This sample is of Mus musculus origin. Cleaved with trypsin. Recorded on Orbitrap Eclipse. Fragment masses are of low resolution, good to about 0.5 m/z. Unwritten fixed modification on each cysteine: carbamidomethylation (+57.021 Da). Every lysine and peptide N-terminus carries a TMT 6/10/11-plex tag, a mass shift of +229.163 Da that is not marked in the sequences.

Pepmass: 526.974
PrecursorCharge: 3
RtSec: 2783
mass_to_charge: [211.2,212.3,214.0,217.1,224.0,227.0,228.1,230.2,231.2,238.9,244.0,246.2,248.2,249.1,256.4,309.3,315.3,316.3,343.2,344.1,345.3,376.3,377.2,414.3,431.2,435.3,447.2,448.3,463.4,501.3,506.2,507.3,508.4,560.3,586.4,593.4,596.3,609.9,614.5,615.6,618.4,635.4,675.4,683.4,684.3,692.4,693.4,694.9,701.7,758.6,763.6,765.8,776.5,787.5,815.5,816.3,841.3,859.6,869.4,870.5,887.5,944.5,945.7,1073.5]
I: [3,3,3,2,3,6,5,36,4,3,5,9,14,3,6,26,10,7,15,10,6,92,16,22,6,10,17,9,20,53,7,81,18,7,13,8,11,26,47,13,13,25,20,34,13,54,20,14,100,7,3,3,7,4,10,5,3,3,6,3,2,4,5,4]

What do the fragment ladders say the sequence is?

The precursor sits at m/z 526.974 with charge 3+, so the neutral mass is 1577.900 Da.

Reading from the C-terminal end, the y series starts at water plus a proton (19.018):
y1 376.3: +357.3 = K(+229.16)
y2 507.3: +131.0 = M
y3 635.4: +128.1 = Q
y4 692.4: +57.0 = G
The last y ion falls 886.5 short of MH+, which corresponds to an open gap

Beginning at a proton (1.007), read the b ions from the N-terminus:
b1 343.2: +342.2 = L/I with the terminal +229.16
b2 414.3: +71.1 = A
b3 501.3: +87.0 = S
b4 614.5: +113.2 = L/I
b6 887.5: +273.0 = possibly C(+57.02) + L/I, or S + W
b7 944.5: +57.0 = G
The whole peptide (MH+ - H2O) lies 616.4 above the last b ion, matching an open gap

What the steps support is LASL<gap 273.0>GQMK; they leave the rest open. Each L may be isoleucine.

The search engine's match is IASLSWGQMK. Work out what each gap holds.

Gap 273.0 -> SW (273.111)
The peptide's calculated mass is 1577.901 Da.

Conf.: confident
What each peak is: y(1) = 376.3 | y(2) = 507.3 | y(4) = 692.4 | b(3) = 501.3 | b(4) = 614.5 | y(9)-H2O++ = 609.9 | y(3) = 635.4 | b(2) = 414.3 | y(4) iso1 = 693.4 | y(4)-NH3 = 675.4 | y(2) iso1 = 508.4 | y(1) iso1 = 377.2 | b(1) = 343.2 | b(4) iso1 = 615.6 | b(4)-H2O = 596.3 | a(1) = 315.3 | b(6)-H2O++ = 435.3 | b(9)-H2O++ = 593.4 | b(7) = 944.5 | b(6) = 887.5